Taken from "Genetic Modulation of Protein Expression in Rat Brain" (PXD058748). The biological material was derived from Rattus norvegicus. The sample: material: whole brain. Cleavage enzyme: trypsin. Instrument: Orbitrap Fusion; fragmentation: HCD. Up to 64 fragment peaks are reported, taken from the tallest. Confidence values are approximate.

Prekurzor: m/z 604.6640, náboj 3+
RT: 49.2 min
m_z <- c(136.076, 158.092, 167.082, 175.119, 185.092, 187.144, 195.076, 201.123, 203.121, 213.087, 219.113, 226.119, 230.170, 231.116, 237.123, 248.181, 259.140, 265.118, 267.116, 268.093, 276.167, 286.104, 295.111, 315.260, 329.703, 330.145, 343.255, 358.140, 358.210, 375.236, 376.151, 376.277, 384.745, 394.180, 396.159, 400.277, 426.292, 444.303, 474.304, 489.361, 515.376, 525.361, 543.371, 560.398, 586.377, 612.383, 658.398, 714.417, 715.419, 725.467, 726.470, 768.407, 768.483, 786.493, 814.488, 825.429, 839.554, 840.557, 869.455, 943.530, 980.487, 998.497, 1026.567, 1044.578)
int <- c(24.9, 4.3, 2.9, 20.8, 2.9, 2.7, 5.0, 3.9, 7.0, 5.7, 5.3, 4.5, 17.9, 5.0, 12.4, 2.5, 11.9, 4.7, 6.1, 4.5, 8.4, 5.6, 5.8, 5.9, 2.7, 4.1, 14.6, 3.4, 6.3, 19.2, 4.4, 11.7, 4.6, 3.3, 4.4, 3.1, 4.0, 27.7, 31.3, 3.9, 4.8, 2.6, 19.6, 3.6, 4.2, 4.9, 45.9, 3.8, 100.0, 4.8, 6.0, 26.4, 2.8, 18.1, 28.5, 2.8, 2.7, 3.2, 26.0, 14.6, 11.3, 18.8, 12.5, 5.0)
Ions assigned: y1 +R (175.119), y2 +T (276.167), y3 +V (375.236), y4 +V (474.304), y6 +YM (768.407), y7 +T (869.455), y8 +E (998.497), b1 +(+229.16)-L (343.255), b2 +T (444.303), b3 +V (543.371), b4 +D (658.398), b5 +G (715.419), b6 +V (814.488), b7 +E (943.530), b8 +T (1044.578), y1-NH3 (158.092), y2-NH3 (259.140), y3-NH3 (358.210), y8-H2O (980.487), b2-H2O (426.292), b3-H2O (525.361), b8-H2O (1026.567), a1 (315.260), a3 (515.376), a6 (786.493), internal-TV (201.123), internal-MV-CO (203.121), internal-MV (231.116), internal-TY-CO (237.123), internal-TY (265.118), internal-YM-CO (267.116), internal-YM (295.111), internal-YMV (394.180), internal-TYM (396.159), imm Y (136.076), whole tag (230.170)
Possible sequences:
  (+229.16)-LTVDGVETYMVVTR (0.99)
Elemental formula: C77[13C]4H135N18[15N]O25S; Error: -0.0 ppm; Matched intensity: 83%; Backbone bonds with an ion: 12 of 13; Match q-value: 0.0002; Source protein: Phosphatidylinositol 5-phosphate 4-kinase type-2 beta (Pip4k2b, O88377); Residues: 189-202; Observed mass: 1810.970 Da; Residues the ladder does not order: Y9-M10